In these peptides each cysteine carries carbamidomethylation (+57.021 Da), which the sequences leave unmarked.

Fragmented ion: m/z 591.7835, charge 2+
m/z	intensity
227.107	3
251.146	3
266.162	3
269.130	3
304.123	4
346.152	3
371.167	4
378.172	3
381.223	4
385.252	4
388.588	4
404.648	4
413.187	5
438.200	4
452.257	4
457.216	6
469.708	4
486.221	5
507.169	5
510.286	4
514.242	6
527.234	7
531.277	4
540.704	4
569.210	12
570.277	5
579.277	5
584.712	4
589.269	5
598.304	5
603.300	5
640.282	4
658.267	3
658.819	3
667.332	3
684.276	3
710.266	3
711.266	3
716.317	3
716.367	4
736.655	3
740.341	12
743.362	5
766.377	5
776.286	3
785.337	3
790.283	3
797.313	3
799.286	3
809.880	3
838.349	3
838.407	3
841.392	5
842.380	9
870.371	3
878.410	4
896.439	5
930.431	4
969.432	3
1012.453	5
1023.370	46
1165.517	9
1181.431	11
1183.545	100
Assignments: 381.22 is y3 | 452.26 is y4 | 469.71 is y9-NH3(2+) | 740.34 is y7 | 841.39 is y8 | 1012.45 is y10
Top hit: GLGNTACGAPHK, probability 0.90
Intensity explained: 8%; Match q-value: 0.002; Protein match: Maestro heat-like repeat-containing protein family member 2B (Mroh2b, Q7M6Y6); Position in protein: 1322-1333; Organism: Mus musculus; Precursor neutral mass: 1181.552 Da; Residues the ladder does not order: G1-L2, G3-N4, A6-G8, P10-K12

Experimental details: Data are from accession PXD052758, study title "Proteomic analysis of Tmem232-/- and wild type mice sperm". Sample: Mus musculus. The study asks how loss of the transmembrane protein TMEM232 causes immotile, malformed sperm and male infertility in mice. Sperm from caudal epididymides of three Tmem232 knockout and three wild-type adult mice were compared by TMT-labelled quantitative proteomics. The sample: material: sperm from caudal epididymis; time: 8 weeks old; multiplexed genotypes: Tmem232 knockout and wild type. Peptides were produced with trypsin as the protease. Recorded on timsTOF Pro. Peaks come from MaxQuant's processed lists, in which most multiply charged fragments are given as 1+.